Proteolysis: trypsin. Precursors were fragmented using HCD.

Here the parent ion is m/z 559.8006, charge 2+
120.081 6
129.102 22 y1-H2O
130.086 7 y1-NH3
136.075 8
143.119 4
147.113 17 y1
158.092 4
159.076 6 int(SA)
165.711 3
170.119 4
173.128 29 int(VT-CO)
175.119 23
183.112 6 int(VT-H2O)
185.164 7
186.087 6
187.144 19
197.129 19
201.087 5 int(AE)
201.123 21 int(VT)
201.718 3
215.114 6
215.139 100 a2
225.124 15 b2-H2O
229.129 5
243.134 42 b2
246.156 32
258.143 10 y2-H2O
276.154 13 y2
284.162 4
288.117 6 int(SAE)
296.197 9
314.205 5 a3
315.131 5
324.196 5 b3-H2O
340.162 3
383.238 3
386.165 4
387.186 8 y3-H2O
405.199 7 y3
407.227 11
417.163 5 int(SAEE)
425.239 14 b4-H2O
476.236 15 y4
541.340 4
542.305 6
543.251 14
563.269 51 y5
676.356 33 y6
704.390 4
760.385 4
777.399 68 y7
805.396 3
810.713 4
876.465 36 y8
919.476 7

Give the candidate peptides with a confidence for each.
ELVTLSAEEK, very high

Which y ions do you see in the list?
y1, y2, y3, y4, y5, y6, y7 and y8.

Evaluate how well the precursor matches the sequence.
From the calculated m/z, 559.8006, an error of 0.0 ppm follows.

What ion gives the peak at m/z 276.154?
Ion y2 is the peak at m/z 276.154: the last 2 residues (EK), charge 1+.